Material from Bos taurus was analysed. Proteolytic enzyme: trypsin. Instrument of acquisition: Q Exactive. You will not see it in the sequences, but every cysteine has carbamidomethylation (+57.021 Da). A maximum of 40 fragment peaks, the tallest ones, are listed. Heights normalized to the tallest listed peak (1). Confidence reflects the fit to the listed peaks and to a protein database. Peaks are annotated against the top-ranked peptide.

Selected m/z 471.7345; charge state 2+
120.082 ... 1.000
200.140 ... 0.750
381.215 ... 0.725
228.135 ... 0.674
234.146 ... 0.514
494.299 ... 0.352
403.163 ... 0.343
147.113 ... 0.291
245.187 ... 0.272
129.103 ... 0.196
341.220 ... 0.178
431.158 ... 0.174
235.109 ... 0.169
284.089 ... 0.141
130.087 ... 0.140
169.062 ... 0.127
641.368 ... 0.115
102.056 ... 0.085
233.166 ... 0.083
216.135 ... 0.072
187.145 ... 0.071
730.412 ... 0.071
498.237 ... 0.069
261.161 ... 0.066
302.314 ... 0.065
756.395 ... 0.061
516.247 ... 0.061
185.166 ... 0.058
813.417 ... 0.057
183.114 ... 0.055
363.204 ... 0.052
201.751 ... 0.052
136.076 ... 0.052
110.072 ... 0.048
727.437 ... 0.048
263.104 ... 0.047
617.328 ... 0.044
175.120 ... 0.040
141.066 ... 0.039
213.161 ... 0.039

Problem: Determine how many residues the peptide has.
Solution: Number of residues: 8.

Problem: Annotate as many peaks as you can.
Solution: 147.11 y1 +K, 234.15 y2 +S, 381.22 y3 +F, 494.30 y4 +I, 641.37 y5 +F, 756.40 y6 +D, 813.42 y7 +G, 129.10 y1-H2O, 130.09 y1-NH3, 216.14 y2-H2O, 363.20 y3-H2O, 169.06 b2-H2O, 284.09 b3-H2O, 431.16 b4-H2O, 102.06 a1, 233.17 int. FI-CO, 235.11 int. FS, 261.16 int. FI, 263.10 int. DF, 120.08 Imm-F

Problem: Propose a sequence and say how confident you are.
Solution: EGDFIFSK
Match probability: 0.99
Other contenders: none found

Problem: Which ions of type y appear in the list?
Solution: y1, y2, y3, y4, y5, y6 and y7.

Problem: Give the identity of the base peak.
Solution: The m/z 120.082 peak is Imm-F, meaning the immonium ion of phenylalanine.